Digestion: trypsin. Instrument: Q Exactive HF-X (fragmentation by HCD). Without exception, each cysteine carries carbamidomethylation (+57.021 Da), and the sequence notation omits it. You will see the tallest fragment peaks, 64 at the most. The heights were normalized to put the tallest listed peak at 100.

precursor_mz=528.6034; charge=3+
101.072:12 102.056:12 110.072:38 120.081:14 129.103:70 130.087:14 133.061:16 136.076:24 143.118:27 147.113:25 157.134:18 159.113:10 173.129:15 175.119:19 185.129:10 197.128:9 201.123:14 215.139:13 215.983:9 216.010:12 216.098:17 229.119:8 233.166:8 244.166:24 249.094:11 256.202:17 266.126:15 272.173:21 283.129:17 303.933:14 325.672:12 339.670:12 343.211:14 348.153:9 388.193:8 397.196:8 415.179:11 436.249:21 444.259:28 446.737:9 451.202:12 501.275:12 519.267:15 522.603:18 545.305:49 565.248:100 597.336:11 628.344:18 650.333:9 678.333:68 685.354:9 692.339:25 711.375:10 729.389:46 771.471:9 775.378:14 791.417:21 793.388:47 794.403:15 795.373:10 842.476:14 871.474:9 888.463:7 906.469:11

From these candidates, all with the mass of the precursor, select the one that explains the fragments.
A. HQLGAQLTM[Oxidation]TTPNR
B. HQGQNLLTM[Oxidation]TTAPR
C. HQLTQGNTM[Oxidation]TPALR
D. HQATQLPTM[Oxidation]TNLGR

Choose B, HQGQNLLTM[Oxidation]TTAPR. b and y ion matches: 2 for A, 17 for B, 2 for C and 2 for D.

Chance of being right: 99%
Peaks accounted for: 175.12 = y1, 272.17 = y2, 343.21 = y3, 444.26 = y4, 545.31 = y5, 692.34 = y6, 793.39 = y7, 397.20 = y7++, 906.47 = y8, 266.13 = b2, 451.20 = b4, 565.25 = b5, 283.13 = b5++, 678.33 = b6, 339.67 = b6++, 791.42 = b7, 446.74 = b8++, 628.34 = y6-CH4SO, 729.39 = y7-CH4SO, 775.38 = y7-H2O, 388.19 = y7-H2O++, 842.48 = y8-CH4SO, 888.46 = y8-H2O, 501.28 = y9-H2O++, 650.33 = a6, 522.60 = precursor-H2O+++, 197.13 = int. LT-H2O, 215.14 = int. LT, 101.07 = immonium Q, 110.07 = immonium H